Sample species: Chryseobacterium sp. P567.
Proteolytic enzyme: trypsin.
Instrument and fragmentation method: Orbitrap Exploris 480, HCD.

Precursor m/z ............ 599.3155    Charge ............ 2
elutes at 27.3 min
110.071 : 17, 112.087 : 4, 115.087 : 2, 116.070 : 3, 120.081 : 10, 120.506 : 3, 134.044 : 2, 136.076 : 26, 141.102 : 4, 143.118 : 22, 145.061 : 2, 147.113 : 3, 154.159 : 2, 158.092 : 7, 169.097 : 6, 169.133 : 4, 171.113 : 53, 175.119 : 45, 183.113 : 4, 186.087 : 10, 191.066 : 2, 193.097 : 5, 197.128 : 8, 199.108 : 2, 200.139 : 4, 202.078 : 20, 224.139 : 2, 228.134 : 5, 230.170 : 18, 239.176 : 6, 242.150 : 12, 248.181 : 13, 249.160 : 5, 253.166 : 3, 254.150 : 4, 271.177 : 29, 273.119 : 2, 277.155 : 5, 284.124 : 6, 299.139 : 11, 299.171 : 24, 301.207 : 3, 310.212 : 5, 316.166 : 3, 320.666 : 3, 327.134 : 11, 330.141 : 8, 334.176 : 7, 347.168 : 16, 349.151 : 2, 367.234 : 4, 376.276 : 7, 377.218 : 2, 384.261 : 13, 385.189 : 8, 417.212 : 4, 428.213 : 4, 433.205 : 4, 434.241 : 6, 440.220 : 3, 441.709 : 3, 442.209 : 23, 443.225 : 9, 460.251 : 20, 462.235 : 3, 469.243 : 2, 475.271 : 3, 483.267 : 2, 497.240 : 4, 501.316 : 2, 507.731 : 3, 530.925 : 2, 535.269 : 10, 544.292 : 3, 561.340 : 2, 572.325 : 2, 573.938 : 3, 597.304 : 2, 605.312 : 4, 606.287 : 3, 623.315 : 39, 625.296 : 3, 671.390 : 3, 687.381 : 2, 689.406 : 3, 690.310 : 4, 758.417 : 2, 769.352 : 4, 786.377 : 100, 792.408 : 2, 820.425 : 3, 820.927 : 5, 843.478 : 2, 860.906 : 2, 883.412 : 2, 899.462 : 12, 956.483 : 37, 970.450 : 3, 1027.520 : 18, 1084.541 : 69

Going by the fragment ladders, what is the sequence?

The 2+ precursor at m/z 599.3155 corresponds to a neutral mass of 1196.616 Da.

For the y series, read from the C-terminus and start from water plus a proton (19.018):
y1 175.119: +156.101 = R
y3 347.168: +172.049 = tentatively D + G, order unknown
y4 460.251: +113.083 = L/I
y5 623.315: +163.064 = Y
y6 786.377: +163.062 = Y
y7 899.462: +113.085 = L/I
y8 956.483: +57.021 = G
y9 1027.520: +71.037 = A
y10 1084.541: +57.021 = G
From the last y ion to the intact peptide (MH+): 113.08 = L/I

b ladder, starting at 1.007 for a proton, read from the N-terminus:
b2 171.113: +170.106 = tentatively A + V, or G + L/I, order unknown
b3 242.150: +71.037 = A
b4 299.171: +57.021 = G

So far the sequence reads LGAGLYYL{172.049}R, with masses in place of the unread parts. L stands for leucine or isoleucine, which have the same mass.

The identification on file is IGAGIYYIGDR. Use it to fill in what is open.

The gap of 172.049 is GD, calculated 172.048.
Its calculated mass is 1196.619 Da, and the precursor gives 1196.616.

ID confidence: 99%
Peak identities: 112.087 = Imm-R-NH3; 136.076 = Imm-Y; 143.118 = a(2); 158.092 = y(1)-NH3; 171.113 = b(2); 175.119 = y(1); 186.087 = GAG internal; 224.139 = b(3)-H2O; 242.150 = b(3); 249.160 = IY-CO internal; 271.177 = a(4); 273.119 = y(2)-NH3; 277.155 = IY internal; 299.139 = YY-CO internal; 299.171 = b(4); 327.134 = YY internal; 330.141 = y(3)-NH3; 334.176 = GIY internal; 347.168 = y(3); 440.220 = IYY internal; 443.225 = y(4)-NH3; 460.251 = y(4); 497.240 = GIYY internal; 606.287 = y(5)-NH3; 623.315 = y(5); 769.352 = y(6)-NH3; 786.377 = y(6); 899.462 = y(7); 956.483 = y(8); 1027.520 = y(9); 1084.541 = y(10)